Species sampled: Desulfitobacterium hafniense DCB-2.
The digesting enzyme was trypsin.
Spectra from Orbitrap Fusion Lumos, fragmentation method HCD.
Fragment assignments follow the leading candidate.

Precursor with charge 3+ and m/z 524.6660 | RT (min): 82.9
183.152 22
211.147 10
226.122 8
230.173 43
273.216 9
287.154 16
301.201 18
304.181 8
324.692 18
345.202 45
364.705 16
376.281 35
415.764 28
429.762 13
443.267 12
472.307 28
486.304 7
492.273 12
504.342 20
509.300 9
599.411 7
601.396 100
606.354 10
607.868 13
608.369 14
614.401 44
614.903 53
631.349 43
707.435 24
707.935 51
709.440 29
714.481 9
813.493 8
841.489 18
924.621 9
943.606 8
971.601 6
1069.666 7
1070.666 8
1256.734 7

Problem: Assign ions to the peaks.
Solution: y1 at 376.281 | y2 at 504.342 | y3 at 601.396 | y3^2 at 301.201 | y4 at 714.481 | y6 at 924.621 | y8^2 at 614.401 | b1 at 345.202 | b2 at 492.273 | b3^2 at 324.692 | b5^2 at 429.762 | b6 at 971.601 | b6^2 at 486.304 | b3-17 at 631.349 | b4-17^2 at 364.705 | b5-17 at 841.489 | a6 at 943.606 | internal-PI-28 at 183.152 | internal-PI at 211.147 | internal-PQ at 226.122 | internal-FR at 304.181 | tag ion at 230.173 | y8^2+i at 614.903

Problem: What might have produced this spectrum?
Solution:
1. (+229.16)-DFRPIIPQK(+229.16) (confidence 99%)

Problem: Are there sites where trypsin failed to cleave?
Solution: No missed sites.

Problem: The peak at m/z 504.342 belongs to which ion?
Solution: m/z 504.342 is due to y2, that is, the last 2 residues (QK), charge 1+.

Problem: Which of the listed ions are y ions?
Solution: y1, y2, y3, y4, y6 and y8.